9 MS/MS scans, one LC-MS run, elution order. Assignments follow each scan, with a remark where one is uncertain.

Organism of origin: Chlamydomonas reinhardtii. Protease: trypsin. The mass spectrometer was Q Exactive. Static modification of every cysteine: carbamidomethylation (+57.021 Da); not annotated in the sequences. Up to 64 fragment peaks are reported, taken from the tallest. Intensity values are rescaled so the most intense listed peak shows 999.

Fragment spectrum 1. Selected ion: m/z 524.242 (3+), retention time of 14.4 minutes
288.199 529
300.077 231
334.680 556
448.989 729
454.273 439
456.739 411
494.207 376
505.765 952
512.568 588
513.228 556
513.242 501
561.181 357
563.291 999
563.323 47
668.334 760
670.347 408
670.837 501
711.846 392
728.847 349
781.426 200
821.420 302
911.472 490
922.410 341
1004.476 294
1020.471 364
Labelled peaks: none made
Candidate peptides: no confident match

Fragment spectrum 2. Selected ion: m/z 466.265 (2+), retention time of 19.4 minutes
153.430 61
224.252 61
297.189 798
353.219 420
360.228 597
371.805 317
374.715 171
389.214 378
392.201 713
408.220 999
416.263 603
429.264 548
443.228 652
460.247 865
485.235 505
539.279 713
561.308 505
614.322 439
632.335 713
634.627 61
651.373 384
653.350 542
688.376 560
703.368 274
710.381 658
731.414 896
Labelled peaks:
* 353.22 = b4-H2O
* 389.21 = y3
* 443.23 = y4-NH3
* 460.25 = y4
* 561.31 = y5
* 614.32 = y6-H2O
* 632.34 = y6
* 731.41 = y7
Candidate peptides:
1. SLVATADVR [95%]

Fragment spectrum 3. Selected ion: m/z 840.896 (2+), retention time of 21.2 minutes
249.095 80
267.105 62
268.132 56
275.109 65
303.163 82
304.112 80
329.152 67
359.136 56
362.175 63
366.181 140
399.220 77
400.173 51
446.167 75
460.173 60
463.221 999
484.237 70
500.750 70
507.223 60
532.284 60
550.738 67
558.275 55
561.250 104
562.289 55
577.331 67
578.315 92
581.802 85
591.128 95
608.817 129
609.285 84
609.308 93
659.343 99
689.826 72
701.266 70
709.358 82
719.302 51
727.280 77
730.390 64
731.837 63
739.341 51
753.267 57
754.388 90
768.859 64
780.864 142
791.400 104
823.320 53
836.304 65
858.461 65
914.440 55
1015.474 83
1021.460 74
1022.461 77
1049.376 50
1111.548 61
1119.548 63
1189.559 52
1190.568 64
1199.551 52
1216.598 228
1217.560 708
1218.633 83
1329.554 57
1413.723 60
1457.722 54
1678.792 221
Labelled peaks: none made
Candidate peptides: no confident match
A peptide near this m/z would explain some peaks: TTTCPTCKAPVPVM(+15.99)T (2+, m/z 840.40): y4 463.22, y5 562.29, y6 659.34, y10 1119.55, b11 1217.56

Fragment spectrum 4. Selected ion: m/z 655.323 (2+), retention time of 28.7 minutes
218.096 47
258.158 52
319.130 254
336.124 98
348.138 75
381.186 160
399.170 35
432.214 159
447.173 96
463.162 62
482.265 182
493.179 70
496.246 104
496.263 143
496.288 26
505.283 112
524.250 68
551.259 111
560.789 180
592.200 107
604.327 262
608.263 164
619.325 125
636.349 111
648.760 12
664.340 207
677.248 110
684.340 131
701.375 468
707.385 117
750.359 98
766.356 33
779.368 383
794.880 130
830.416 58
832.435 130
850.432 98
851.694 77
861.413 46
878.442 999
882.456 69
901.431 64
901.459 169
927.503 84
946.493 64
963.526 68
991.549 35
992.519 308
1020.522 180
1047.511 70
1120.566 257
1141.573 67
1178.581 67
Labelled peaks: none made
Candidate peptides: none found

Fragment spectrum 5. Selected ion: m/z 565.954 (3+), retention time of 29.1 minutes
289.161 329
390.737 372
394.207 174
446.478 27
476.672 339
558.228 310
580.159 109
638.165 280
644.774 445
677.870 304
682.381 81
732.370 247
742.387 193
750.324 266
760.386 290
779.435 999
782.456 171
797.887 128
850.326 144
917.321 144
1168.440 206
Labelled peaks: none made
Candidate peptides: none found

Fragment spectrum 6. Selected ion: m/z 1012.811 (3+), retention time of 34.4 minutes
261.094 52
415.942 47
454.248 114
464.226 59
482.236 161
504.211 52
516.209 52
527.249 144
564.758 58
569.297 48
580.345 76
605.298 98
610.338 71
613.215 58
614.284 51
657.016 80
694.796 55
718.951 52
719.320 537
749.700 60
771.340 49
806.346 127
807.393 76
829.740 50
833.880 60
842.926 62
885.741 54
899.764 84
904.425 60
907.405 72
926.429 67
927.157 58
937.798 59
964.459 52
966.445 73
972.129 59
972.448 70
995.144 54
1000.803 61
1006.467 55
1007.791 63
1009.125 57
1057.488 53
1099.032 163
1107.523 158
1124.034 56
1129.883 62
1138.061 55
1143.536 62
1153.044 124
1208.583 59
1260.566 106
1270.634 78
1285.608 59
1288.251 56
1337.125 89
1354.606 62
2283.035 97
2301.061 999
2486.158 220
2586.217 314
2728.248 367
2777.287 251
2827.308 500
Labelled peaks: none made
Candidate peptides: none found

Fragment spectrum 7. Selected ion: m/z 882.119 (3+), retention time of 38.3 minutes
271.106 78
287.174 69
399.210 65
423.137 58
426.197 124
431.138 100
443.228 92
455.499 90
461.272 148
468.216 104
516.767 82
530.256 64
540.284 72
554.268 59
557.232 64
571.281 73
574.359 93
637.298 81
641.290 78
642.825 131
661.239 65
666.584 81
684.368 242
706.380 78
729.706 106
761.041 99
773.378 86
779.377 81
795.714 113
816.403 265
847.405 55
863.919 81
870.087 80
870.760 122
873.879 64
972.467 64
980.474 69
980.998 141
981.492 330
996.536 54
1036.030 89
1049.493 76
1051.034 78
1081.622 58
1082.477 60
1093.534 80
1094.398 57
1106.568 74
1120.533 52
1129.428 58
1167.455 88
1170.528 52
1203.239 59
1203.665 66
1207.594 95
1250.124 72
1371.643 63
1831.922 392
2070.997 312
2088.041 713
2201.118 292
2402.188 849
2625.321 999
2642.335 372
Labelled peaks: none made
Candidate peptides: unidentified
A peptide near this m/z would explain some peaks: QISNLQQSISDAEQRGENALKDAK (3+, m/z 881.78): b4 443.23, y4 461.27, y5 574.36, b6 684.37, y17 1831.92, y19 2088.04, y20 2201.12, y22 2402.19

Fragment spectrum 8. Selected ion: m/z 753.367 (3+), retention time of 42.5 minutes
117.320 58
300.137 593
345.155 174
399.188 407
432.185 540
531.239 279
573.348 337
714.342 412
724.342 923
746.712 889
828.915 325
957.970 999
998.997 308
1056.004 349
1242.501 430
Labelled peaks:
* 345.16 = b3
* 531.24 = b4
* 573.35 = y4
* 828.92 = y15^2
* 999.00 = y18-H2O^2
Candidate peptides:
1. GWTWAPLAEGEAASEEERIR [60%]

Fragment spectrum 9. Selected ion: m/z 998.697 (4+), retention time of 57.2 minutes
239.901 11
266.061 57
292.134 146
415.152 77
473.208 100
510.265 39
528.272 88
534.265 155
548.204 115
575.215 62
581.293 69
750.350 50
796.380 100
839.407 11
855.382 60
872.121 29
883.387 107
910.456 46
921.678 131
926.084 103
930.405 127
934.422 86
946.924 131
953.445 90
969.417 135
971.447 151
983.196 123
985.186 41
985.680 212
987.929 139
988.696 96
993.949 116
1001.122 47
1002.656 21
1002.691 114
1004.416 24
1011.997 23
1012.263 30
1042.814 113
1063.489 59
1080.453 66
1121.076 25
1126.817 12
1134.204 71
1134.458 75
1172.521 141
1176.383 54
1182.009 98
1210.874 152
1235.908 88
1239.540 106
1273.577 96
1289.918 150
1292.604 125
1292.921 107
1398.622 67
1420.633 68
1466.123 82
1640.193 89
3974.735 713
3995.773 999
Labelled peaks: none made
Candidate peptides: not identified